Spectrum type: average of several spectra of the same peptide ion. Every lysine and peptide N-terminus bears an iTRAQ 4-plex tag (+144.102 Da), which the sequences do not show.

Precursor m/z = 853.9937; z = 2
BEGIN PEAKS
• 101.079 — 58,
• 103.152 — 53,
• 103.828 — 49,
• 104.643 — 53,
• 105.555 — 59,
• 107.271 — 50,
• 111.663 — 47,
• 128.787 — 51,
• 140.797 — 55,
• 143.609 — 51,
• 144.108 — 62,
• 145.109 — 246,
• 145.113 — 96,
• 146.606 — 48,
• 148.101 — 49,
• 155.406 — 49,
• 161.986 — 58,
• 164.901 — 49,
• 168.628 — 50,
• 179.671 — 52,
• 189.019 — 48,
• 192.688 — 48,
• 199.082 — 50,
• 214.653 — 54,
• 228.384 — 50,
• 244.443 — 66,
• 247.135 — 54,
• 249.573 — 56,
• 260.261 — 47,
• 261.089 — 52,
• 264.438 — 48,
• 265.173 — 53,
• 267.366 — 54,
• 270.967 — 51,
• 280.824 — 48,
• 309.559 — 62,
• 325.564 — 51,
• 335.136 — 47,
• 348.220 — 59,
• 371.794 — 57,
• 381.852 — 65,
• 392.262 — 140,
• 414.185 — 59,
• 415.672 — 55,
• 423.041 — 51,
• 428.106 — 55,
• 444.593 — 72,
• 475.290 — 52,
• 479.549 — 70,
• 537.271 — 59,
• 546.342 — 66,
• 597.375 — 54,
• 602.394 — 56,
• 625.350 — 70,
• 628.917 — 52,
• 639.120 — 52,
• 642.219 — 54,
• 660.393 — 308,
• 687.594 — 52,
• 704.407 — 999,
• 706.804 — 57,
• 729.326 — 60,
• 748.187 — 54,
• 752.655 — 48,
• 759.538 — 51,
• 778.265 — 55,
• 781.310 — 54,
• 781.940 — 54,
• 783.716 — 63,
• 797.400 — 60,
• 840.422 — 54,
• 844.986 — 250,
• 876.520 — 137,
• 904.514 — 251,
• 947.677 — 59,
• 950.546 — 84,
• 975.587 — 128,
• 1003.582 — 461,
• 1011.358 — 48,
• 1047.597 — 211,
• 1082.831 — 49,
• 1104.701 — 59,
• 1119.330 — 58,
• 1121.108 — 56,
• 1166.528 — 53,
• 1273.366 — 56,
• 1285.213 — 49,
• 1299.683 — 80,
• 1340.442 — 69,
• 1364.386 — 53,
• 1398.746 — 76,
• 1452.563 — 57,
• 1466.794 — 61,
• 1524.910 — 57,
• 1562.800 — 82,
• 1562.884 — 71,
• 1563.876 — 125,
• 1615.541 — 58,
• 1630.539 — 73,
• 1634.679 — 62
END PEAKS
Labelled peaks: 145.109 tag ion, 392.262 y2, 660.393 b3, 704.407 y5, 844.986 parent-18(2+), 876.520 a5, 904.514 b5, 950.546 y7, 975.587 a6, 1003.582 b6, 1047.597 y8
Best match: KENPFVPTNTK
Match confidence: secure
Modified residues: only the fixed ones
Calculated mass: 1705.9728 Da
Matched intensity: 39%
Cleavages seen: 5 of 10
Stretches of unproven order: K1-N3, P7-N9, T10-K11

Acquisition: Source organism: Plasmodium falciparum. Precursor fragmentation: HCD.